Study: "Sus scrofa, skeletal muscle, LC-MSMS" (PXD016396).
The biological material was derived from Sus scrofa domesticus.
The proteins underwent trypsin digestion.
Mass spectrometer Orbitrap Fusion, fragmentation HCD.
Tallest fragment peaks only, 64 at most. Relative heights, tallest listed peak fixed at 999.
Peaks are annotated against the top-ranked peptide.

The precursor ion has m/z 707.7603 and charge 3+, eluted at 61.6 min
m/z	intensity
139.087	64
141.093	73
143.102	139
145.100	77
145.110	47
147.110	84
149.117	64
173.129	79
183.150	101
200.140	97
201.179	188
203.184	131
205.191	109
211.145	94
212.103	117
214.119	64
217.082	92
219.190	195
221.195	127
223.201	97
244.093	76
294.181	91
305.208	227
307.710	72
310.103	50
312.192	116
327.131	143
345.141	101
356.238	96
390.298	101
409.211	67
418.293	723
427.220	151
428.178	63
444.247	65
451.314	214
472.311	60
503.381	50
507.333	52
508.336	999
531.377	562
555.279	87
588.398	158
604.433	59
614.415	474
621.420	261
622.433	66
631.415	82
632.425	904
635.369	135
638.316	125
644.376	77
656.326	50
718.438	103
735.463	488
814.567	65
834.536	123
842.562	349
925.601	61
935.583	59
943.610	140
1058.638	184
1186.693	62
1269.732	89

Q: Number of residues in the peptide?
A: 14 residues in total.

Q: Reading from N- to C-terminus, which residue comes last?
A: Lysine [K].

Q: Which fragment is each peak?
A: 451.314 -> y1 +K(itraq8), 508.336 -> y2 +G, 621.420 -> y3 +L, 735.463 -> y4 +N, 834.536 -> y5 +V, 935.583 -> y6 +T, 418.293 -> b1 +(itraq8)-I, 531.377 -> b2 +L, 632.425 -> b3 +T, 842.562 -> b5 +PL, 943.610 -> b6 +T, 1058.638 -> b7 +D, 1186.693 -> b8 +Q, 718.438 -> y4-NH3, 614.415 -> b3-H2O, 925.601 -> b6-H2O, 1269.732 -> b9-H2O, 390.298 -> a1, 503.381 -> a2, 604.433 -> a3, 814.567 -> a5, 183.150 -> internal PL-CO, 211.145 -> internal PL, 214.119 -> internal VN, 217.082 -> internal TD, 244.093 -> internal DQ, 294.181 -> internal LTP-H2O, 312.192 -> internal LTP, 327.131 -> internal TDQ-H2O, 345.141 -> internal TDQ, 427.220 -> internal PLTD, 555.279 -> internal PLTDQ, 656.326 -> internal PLTDQT

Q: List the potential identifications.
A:
- (itraq8)-ILTPLTDQTVNLGK(itraq8), probability 0.99

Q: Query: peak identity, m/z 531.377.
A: It is b2 at m/z 531.377: the first 2 residues (IL), charge 1+.

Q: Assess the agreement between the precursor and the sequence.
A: Against the calculated m/z of 707.7628, the error is -3.6 ppm.

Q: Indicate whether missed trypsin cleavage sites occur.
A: None.